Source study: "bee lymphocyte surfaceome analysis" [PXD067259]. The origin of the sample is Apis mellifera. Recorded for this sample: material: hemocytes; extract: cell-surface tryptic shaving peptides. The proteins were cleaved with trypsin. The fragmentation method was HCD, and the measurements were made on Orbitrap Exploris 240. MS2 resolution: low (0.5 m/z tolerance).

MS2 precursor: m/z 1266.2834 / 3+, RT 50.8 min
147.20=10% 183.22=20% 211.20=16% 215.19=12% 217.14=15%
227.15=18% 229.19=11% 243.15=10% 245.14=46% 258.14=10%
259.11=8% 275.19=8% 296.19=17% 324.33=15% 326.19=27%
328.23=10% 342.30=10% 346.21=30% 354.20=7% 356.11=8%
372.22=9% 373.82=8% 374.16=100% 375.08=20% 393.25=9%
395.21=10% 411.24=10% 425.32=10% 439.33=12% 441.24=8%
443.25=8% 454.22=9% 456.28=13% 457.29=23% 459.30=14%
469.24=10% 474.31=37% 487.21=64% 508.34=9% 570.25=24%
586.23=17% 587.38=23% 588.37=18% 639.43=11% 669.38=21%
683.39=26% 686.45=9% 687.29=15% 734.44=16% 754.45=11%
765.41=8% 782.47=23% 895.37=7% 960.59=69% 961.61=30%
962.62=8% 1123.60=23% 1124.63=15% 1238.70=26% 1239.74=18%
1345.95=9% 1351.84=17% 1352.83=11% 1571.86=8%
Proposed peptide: DEELVTLIDPILSLDDTNNDGYIDYPEFIQAQK
Est. probability: 0.99
Modifications: none | Chemical formula: C169H258N38O61 | Calculated mass: 3795.8255 Da | Precursor error: +0.8 ppm
Peaks accounted for: y(1) (147.20); a(2) (217.14); b(2)-H2O (227.15); b(2) (245.14); y(2)-NH3 (258.14); y(2) (275.19); y(3)-H2O (328.23); y(3) (346.21); b(3)-H2O (356.11); b(3) (374.16); b(3) M+1 (375.08); y(4)-H2O (456.28); y(4)-NH3 or b(8)^2 (457.29); b(4)-H2O (469.24); y(4) (474.31); b(4) (487.21); b(5) (586.23); y(5) (587.38); b(6)-H2O (669.38); b(6) (687.29); y(6) (734.44); b(7)-H2O (782.47); y(8) (960.59); y(8) M+1 (961.61); y(9) (1123.60); y(9) M+1 (1124.63); b(11) or y(10) (1238.70); b(12) or y(11) (1351.84); y(13) (1571.86)